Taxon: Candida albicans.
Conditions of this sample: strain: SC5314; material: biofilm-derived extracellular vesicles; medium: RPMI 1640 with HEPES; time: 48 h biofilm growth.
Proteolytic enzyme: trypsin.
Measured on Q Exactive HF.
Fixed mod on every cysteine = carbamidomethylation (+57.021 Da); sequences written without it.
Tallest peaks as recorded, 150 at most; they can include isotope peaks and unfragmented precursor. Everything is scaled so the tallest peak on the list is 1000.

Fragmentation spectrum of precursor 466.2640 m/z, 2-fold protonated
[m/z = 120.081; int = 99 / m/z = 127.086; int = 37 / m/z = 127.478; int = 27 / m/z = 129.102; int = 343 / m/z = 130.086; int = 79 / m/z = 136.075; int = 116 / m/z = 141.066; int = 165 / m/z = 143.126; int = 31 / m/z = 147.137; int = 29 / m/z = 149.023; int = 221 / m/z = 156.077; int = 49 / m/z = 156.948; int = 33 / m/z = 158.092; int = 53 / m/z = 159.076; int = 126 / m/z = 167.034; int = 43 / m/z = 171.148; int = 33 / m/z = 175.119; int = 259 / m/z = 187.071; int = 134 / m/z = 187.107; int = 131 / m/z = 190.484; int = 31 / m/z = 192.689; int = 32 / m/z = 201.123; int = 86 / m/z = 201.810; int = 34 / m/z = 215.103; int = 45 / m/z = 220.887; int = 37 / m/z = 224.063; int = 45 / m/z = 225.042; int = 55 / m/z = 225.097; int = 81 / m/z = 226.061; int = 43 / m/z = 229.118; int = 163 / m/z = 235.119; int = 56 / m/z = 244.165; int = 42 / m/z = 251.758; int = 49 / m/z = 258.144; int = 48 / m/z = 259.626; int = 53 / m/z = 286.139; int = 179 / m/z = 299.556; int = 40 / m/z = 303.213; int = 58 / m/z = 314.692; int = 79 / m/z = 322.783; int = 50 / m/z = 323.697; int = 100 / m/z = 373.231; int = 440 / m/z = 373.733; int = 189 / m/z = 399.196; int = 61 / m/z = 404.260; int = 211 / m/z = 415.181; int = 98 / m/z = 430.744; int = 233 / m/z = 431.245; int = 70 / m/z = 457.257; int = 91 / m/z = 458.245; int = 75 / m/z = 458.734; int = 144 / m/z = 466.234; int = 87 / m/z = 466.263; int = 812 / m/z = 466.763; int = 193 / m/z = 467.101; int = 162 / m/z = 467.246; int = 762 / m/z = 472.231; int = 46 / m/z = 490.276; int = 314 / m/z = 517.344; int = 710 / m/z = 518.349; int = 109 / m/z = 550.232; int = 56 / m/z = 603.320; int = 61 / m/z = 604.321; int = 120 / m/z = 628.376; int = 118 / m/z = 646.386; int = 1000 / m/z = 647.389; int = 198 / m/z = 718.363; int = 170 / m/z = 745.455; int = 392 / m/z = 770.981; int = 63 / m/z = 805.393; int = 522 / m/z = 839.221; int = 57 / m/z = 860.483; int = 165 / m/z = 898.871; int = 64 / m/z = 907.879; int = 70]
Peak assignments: 175.119 -> y1 | 303.213 -> y2 | 404.260 -> y3 | 517.344 -> y4 | 646.386 -> y5 | 323.697 -> y5^2 | 745.455 -> y6 | 373.231 -> y6^2 | 860.483 -> y7 | 430.744 -> y7^2 | 187.071 -> b2 | 286.139 -> b3 | 415.181 -> b4 | 158.092 -> y1-17 | 628.376 -> y5-18 | 314.692 -> y5-18^2 | 159.076 -> a2 | 258.144 -> a3 | 457.257 -> p-18^2 | 466.263 -> p^2 | 187.107 -> DV-28 internal | 201.123 -> VE-28 internal | 215.103 -> DV internal | 229.118 -> VE internal | 373.733 -> y6^2 M+1 | 431.245 -> y7^2 M+1 | 466.763 -> p^2 M+1 | 518.349 -> y4 M+1 | 647.389 -> y5 M+1
Candidate: ADVELTKR 99%
Modified residues: none
Chemical formula: C39H70N12O14
Protein's organism: Candida albicans
Neutral mass: 930.513 Da
Stretches of unproven order: none